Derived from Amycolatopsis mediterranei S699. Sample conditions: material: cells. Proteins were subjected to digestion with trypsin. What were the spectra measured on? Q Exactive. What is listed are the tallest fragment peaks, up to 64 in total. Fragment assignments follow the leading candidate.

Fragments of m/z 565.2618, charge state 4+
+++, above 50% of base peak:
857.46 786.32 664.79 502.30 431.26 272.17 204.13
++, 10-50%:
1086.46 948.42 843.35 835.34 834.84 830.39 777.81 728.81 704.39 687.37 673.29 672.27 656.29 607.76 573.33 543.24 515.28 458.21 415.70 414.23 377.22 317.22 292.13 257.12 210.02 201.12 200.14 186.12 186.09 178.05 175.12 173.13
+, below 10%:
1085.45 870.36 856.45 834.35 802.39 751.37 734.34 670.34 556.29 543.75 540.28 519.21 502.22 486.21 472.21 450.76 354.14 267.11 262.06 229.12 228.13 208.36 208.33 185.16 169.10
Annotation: y2+ at 204.13, y3+ at 317.22, y4+ at 431.26, y5+ at 502.30, y6+ at 573.33, y7+ at 687.37, y8+ at 802.39, b4+ at 486.21, b5+ at 543.24, b6+ at 672.27, b7+ at 835.34, b8+ at 948.42, b10++ at 607.76, b11++ at 664.79, b12++ at 728.81, b13++ at 786.32, b14++ at 843.35, y2-H2O+ at 186.12, y4-NH3+ at 414.23, y7-NH3+ at 670.34, b11-NH3++ at 656.29, b13-NH3++ at 777.81, b14-H2O++ at 834.35, b14-NH3++ at 834.84, b15-NH3++ at 870.36, a4+ at 458.21, NA internal at 186.09, NI-CO internal at 200.14, NI internal at 228.13, NAA internal at 257.12, HE internal at 267.11
Candidate peptides:
1) FSNHGEYIHENQDNAANIGK, probability 99%
Calculated mass: 2257.0148 Da; Error: +1.4 ppm; Backbone bonds with an ion: 14 of 19; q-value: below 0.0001; From protein: Ykud domain-containing protein (RAM_02320, A0A9R0NQX6); Species: Amycolatopsis mediterranei